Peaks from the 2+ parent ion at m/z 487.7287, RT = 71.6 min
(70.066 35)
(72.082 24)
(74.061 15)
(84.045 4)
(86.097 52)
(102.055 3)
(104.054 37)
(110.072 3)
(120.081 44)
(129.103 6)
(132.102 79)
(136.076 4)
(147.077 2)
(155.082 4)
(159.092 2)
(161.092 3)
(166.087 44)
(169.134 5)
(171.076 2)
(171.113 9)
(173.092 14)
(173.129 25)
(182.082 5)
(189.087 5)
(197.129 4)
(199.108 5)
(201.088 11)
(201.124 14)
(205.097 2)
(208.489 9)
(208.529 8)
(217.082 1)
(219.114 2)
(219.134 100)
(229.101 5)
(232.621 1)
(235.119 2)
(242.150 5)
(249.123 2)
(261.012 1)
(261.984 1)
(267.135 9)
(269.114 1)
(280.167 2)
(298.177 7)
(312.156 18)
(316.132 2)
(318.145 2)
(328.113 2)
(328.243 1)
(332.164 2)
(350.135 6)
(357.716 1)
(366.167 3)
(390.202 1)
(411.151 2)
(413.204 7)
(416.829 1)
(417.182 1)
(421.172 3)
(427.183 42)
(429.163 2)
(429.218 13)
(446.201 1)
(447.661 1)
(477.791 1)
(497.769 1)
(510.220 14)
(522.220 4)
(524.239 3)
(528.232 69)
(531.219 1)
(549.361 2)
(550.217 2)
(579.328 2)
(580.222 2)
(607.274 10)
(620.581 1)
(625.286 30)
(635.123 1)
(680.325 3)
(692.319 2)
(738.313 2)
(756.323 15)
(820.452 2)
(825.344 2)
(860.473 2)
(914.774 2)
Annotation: 70.066: P immonium, 72.082: V immonium, 74.061: a1, 86.097: L/I immonium, 104.054: M immonium, 132.102: y1, 169.134: int(PV-CO), 171.113: a2, 197.129: int(PV), 199.108: b2, 201.124: y2-H2O, 219.134: y2, 229.101: int(PM), 280.167: b3-H2O, 298.177: b3, 312.156: int(PVD), 316.132: int(PMS), 328.113: int(DDP), 332.164: y3-H2O, 413.204: b4, 427.183: int(PVDD), 429.218: y4-H2O, 510.220: b5-H2O, 524.239: int(PVDDP), 528.232: b5, 607.274: b6-H2O, 625.286: b6, 738.313: b7-H2O, 756.323: b7, 825.344: b8-H2O
Rank 1: TPVDDPMSL
Reliability: confident
Mods: none
Monoisotopic mass: 973.4426 Da
Error: +0.2 ppm
Intensity explained: 69%
Source protein: DNA-binding protein inhibitor ID-2 (ID2, Q02363)
Residues the ladder does not order: T1-P2

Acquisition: The specimen is from Homo sapiens. Data were acquired on peptides that had not been treated with a protease. Mass spectrometer used: orbitrap.